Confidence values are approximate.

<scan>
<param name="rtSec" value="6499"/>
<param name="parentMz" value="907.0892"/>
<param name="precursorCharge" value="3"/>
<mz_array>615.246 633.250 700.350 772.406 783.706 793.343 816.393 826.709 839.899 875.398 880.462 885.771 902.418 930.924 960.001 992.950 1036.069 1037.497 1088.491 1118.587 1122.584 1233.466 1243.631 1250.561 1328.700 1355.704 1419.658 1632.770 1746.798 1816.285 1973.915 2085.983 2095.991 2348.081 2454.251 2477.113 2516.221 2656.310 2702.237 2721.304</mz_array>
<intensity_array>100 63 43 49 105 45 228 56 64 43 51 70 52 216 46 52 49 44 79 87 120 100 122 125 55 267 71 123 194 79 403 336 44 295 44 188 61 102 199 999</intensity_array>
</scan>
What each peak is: 816.39 y13^2, 1746.80 y14, 930.92 y15^2, 1973.92 y16, 2348.08 y19, 2477.11 y20, 633.25 b5, 1088.49 b9, 615.25 b5-18
Candidates, best first:
1. EIENM[Oxidation]ILNDPDFQHEDLNFLTR: 90%
Modified residues: oxidation on M5; Elemental formula: C118H179N31O41S; Theoretical neutral mass: 2718.2595 Da; Intensity explained: 32%; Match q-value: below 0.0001; Species: Homo sapiens; Measured neutral mass: 2718.246 Da

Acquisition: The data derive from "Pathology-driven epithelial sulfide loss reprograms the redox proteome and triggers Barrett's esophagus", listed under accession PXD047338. Sampled organism(s): Homo sapiens. Conditions of this sample: material: esophageal biopsy. Cleavage enzyme: trypsin. Instrument for these spectra: timsTOF Pro 2.